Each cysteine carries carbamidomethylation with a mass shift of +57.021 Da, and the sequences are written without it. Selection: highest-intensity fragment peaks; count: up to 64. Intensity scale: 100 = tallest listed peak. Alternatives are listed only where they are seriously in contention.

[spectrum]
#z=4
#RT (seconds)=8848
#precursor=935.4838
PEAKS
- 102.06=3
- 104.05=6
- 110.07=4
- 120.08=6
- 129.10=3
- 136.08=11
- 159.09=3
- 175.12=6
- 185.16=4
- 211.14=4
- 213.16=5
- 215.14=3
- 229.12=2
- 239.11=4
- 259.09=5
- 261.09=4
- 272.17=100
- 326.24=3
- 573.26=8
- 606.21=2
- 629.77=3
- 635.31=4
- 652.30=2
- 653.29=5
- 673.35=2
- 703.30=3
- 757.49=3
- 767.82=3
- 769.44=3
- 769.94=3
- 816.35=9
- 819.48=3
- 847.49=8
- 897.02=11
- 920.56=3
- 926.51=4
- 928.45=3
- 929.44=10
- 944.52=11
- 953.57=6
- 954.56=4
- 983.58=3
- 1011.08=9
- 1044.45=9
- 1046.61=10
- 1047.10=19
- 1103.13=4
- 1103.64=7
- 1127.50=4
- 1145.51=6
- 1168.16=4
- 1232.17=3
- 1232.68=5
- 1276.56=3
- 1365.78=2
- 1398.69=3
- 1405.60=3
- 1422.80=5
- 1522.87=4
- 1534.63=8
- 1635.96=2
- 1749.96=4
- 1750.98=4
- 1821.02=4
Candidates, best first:
  HTIQ[+0.9840]GDYIDTMEEIADLVGVRPNILPLVFTDPR [fairly high]
Monoisotopic mass: 3737.8975 Da; Cleavages seen: 19 of 32; Source protein: Flavin-containing monooxygenase 5 (Fmo5, P97872); Location: 426-458
Assigned peaks:
272.17,y2
897.02,y16(2+)
136.08,immonium Y
944.52,y8
929.44,b8
1046.61,y19(2+)
1011.08,y18(2+)
816.35,b7
1044.45,b9
847.49,y15(2+)
573.26,b10(2+)
1534.63,b13
1103.64,y20(2+) M+1
1145.51,b10
120.08,immonium F
175.12,y1
104.05,immonium M
953.57,y17(2+)
259.09,internal-EE
1232.68,y22(2+) M+1
653.29,b6
213.16,internal-LV
926.51,y8-18
1127.50,b10-18
239.11,b2
1103.13,y20(2+)
211.14,internal-LP
261.09,internal-ME
185.16,internal-LV-28
110.07,immonium H
635.31,y5
767.82,b13(2+)
1276.56,b11
1405.60,b12
215.14,internal-TI
769.94,y13(2+) M+1
629.77,b11-18(2+)
1232.17,y22(2+)
102.06,immonium E
703.30,b12(2+)
769.44,y13(2+)
673.35,internal-PLVFTD
229.12,internal-ID

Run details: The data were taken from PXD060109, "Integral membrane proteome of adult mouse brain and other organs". Sampled organism(s): Mus musculus. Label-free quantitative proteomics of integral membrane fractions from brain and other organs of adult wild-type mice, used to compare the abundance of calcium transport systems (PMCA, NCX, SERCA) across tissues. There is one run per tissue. Sample details: genotype: wild type; material: intestine; extract: integral membrane fraction (carbonate-extracted); time: adult. Peptides were generated by digestion with trypsin.